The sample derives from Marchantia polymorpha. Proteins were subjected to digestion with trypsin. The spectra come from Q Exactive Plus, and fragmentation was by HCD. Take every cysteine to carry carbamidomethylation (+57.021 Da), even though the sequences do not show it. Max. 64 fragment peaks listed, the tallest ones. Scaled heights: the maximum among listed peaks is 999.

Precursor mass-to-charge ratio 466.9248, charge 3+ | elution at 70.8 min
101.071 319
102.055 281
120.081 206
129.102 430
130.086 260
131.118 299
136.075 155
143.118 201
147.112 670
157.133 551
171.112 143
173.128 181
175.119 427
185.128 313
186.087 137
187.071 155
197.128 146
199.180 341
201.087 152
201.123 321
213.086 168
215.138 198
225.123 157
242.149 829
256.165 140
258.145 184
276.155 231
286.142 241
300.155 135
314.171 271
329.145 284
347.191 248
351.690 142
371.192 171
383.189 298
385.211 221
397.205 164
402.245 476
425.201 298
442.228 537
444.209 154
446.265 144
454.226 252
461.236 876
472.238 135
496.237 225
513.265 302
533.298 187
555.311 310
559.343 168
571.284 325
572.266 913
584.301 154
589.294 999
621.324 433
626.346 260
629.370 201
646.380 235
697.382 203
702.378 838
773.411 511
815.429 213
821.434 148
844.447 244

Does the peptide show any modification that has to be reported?
No, nothing to report.

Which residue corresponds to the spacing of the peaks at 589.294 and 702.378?
The interval measures 113.084 and matches leucine or isoleucine (L/I), residue mass 113.084.

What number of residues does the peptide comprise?
Number of residues: 13.

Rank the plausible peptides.
#1 LQEALAALQNAEK (firm, 99%)

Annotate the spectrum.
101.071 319 Q immonium
102.055 281 E immonium
120.081 206 unknown
129.102 430 y1-H2O+
130.086 260 y1-NH3+
131.118 299 unknown
136.075 155 unknown
143.118 201 unknown
147.112 670 y1+
157.133 551 internal AL-CO
171.112 143 unknown
173.128 181 unknown
175.119 427 unknown
185.128 313 internal AL
186.087 137 internal NA
187.071 155 unknown
197.128 146 unknown
199.180 341 unknown
201.087 152 internal EA
201.123 321 unknown
213.086 168 unknown
215.138 198 unknown
225.123 157 b2-NH3+
242.149 829 b2+
256.165 140 internal ALA
258.145 184 y2-H2O+
276.155 231 y2+
286.142 241 y5-H2O++
300.155 135 unknown
314.171 271 internal EAL
329.145 284 internal QEA
347.191 248 y3+
351.690 142 y6++
371.192 171 b3+
383.189 298 unknown
385.211 221 unknown
397.205 164 unknown
402.245 476 unknown
425.201 298 b4-NH3+
442.228 537 b4+
444.209 154 y4-NH3+
446.265 144 unknown
454.226 252 unknown
461.236 876 y4+
472.238 135 unknown
496.237 225 unknown
513.265 302 unknown
533.298 187 unknown
555.311 310 b5+
559.343 168 unknown
571.284 325 y5-H2O+
572.266 913 y5-NH3+
584.301 154 unknown
589.294 999 y5+
621.324 433 unknown
626.346 260 b6+
629.370 201 unknown
646.380 235 unknown
697.382 203 b7+
702.378 838 y6+
773.411 511 y7+
815.429 213 unknown
821.434 148 unknown
844.447 244 y8+

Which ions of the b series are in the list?
b2, b3, b4, b5, b6 and b7.

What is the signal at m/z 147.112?
The peak at m/z 147.112 is y1+: the last residue (K), charge 1+.